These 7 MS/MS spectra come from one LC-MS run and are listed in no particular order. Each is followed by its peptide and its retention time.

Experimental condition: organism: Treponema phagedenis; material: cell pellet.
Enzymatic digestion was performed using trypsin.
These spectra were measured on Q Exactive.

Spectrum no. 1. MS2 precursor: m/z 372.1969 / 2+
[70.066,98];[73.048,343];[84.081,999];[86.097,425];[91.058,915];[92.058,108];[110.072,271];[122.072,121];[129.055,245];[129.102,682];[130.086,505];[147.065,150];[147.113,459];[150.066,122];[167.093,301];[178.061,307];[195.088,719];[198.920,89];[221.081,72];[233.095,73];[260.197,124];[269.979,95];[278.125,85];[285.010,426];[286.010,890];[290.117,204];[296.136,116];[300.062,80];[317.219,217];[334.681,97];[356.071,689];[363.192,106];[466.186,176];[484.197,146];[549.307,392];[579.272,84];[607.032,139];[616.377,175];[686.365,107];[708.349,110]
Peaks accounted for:
84.081 → K-NH3 immonium
86.097 → L/I immonium
110.072 → H immonium
129.102 → y1-H2O
130.086 → y1-NH3
147.113 → y1
167.093 → a2
195.088 → b2
260.197 → y2
278.125 → b3-H2O
290.117 → internal TMG
296.136 → b3
317.219 → y3
334.681 → y6-H2O 2+
363.192 → precursor-H2O 2+
466.186 → b5-H2O
484.197 → b5
549.307 → y5
579.272 → b6-H2O
686.365 → y6
Ranking:
* GHTMGLK (99%)
Eluted at 16.5 min

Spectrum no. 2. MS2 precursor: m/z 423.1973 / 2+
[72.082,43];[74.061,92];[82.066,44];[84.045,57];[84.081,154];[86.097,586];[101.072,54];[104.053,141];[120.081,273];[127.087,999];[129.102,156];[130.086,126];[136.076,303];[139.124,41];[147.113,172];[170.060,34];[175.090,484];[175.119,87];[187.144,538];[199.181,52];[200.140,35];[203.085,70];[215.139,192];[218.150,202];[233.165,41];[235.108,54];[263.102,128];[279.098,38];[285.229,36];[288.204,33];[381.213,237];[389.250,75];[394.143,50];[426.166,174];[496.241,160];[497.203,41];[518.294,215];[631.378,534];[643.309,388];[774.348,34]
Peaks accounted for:
84.081 → K-NH3 immonium
104.053 → M immonium
120.081 → F immonium
129.102 → y1-H2O
130.086 → y1-NH3
136.076 → Y immonium
147.113 → y1
175.090 → a2
200.140 → y2-H2O
203.085 → b2
218.150 → y2
381.213 → y3
394.143 → internal MFD
426.166 → internal FDY
496.241 → y4
497.203 → internal FDYA
643.309 → y5
774.348 → y6
Ranking:
* AMFDYAK (99%)
Eluted at 38.8 min

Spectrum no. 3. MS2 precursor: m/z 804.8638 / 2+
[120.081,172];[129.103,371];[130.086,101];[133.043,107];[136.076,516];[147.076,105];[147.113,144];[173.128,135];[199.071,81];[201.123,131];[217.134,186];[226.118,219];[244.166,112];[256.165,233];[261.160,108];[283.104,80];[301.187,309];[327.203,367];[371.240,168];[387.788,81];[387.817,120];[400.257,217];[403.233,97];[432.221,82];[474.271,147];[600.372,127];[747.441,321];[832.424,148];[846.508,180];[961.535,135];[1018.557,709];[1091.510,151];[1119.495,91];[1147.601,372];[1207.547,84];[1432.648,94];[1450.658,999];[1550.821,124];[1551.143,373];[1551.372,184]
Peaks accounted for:
120.081 → F immonium
129.103 → y1-H2O
130.086 → y1-NH3
133.043 → C(cam) immonium
147.113 → y1
244.166 → y2
301.187 → y3
400.257 → y4
600.372 → y6
747.441 → y7
846.508 → y8
961.535 → y9
1018.557 → y10
1147.601 → y11
Ranking:
* EDGC[Carbamidomethyl]EGDVFSLVGPK (99%)
Eluted at 59.7 min

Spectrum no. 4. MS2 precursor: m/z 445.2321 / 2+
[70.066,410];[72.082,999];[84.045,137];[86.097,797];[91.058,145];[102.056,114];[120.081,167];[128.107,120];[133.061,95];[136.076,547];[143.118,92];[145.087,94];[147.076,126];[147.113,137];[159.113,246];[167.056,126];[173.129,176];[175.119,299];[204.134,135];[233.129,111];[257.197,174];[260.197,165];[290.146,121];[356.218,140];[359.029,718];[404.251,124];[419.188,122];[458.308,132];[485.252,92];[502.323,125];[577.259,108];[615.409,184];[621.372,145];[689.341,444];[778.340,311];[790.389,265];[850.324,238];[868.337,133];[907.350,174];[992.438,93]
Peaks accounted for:
72.082 → V immonium
120.081 → F immonium
136.076 → Y immonium
173.129 → a2
175.119 → y1
485.252 → y3
689.341 → y5
790.389 → y6
Ranking:
* VTGFFYR (98%)
Eluted at 45.3 min

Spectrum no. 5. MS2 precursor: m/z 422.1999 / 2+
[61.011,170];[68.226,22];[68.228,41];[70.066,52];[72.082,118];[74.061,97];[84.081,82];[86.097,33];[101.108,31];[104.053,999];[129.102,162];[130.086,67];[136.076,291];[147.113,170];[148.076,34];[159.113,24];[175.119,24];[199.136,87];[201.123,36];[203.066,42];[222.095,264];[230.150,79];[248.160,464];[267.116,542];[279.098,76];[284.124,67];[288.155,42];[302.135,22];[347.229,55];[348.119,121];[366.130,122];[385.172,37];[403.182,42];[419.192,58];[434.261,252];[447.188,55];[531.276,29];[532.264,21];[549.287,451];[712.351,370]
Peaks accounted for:
72.082 → V immonium
74.061 → T immonium
84.081 → K-NH3 immonium
101.108 → K immonium
104.053 → M immonium
129.102 → y1-H2O
130.086 → y1-NH3
136.076 → Y immonium
147.113 → y1
201.123 → internal VT
203.066 → internal DS
230.150 → y2-H2O
248.160 → y2
267.116 → a2
279.098 → internal YD
284.124 → internal DSV-H2O
288.155 → internal SVT
302.135 → internal DSV
347.229 → y3
348.119 → internal YDS-H2O
366.130 → internal YDS
403.182 → internal DSVT
434.261 → y4
531.276 → y5-H2O
532.264 → y5-NH3
549.287 → y5
712.351 → y6
Ranking:
* MYDSVTK (99%)
Eluted at 23.2 min

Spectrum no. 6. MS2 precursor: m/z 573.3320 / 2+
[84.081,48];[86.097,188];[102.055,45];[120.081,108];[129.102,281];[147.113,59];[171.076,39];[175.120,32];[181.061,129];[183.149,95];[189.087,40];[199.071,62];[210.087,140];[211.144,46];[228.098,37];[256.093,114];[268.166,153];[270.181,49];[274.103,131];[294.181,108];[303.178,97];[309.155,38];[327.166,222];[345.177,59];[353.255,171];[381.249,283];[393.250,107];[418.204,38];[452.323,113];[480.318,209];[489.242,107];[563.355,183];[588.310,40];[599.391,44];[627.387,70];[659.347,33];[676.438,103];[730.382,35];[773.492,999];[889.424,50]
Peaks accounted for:
84.081 → K-NH3 immonium
86.097 → L/I immonium
102.055 → a1
120.081 → F immonium
129.102 → y1-H2O
147.113 → y1
183.149 → internal PL-CO
189.087 → a2
199.071 → b2-H2O
211.144 → internal PL
256.093 → b3-H2O
268.166 → internal PLG
270.181 → internal GLV
274.103 → b3
294.181 → y2
381.249 → internal PLGL
393.250 → y3
480.318 → internal PLGLV
563.355 → y5
627.387 → internal PLGLVF
676.438 → y6
773.492 → y7
Ranking:
* ESGVPLGLVFK (99%)
Eluted at 61.3 min

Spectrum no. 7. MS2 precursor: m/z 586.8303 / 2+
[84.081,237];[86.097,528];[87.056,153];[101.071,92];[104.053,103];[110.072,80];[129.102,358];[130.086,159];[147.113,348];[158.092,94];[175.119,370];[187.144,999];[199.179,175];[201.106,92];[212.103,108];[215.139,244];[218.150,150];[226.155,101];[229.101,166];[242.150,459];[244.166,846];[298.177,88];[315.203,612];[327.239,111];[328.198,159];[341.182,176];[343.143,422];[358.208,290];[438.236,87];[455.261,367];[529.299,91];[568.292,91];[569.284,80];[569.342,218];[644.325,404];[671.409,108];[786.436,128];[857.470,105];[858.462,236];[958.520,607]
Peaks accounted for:
84.081 → K-NH3 immonium
86.097 → L/I immonium
129.102 → y1-H2O
130.086 → y1-NH3
147.113 → y1
187.144 → a2
215.139 → b2
218.150 → y2
298.177 → b3-H2O
315.203 → y3
671.409 → y6
786.436 → y7
857.470 → y8
858.462 → b8
958.520 → y9
Ranking:
* TLTADKLDPAK (99%)
Eluted at 28.7 min